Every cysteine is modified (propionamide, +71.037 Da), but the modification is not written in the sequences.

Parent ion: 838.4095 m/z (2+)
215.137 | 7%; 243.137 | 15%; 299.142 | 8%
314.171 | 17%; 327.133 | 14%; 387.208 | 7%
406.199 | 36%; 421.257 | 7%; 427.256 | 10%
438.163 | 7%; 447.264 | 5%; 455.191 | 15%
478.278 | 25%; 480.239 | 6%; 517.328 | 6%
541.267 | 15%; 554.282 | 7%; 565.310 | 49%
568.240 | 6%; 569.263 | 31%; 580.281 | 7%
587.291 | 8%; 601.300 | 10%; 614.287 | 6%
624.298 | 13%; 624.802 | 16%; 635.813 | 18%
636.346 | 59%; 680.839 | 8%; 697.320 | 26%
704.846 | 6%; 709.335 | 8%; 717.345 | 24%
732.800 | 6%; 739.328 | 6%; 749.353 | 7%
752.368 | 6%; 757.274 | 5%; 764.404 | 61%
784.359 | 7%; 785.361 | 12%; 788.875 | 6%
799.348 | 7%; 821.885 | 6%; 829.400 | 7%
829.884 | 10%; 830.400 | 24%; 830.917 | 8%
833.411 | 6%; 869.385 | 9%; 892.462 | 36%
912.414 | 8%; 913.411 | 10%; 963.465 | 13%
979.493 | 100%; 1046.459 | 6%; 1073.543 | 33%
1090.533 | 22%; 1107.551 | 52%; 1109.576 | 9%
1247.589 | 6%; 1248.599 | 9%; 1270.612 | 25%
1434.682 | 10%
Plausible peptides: {"LEYYQSQQASGFVR": "almost certain"}
Mods: none | Mass error: +2.5 ppm | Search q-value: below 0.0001
Marked peaks:
a2 215.137
b2 243.137
int. YY-CO 299.142
int. YY 327.133
b3 406.199
y3 421.257
int. YYQ 455.191
y4 478.278
a4 541.267
y10(2+) 554.282
y5 565.310
b4 569.263
y11(2+) 635.813
y6 636.346
b5 697.320
y12(2+) 717.345
y7 764.404
b6 784.359
prec-H2O(2+) 829.400
prec-NH3(2+) 829.884
y8 892.462
b7 912.414
y9 979.493
y10-NH3 1090.533
y10 1107.551
y11 1270.612

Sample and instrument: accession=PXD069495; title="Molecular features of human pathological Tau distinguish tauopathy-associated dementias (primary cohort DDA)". The sample material stems from Homo sapiens. The sample: material: cerebral cortex; clinical group: chronic traumatic encephalopathy; extract: sarkosyl-insoluble fraction. Enzyme: trypsin. Note that the instrument was timsTOF Pro.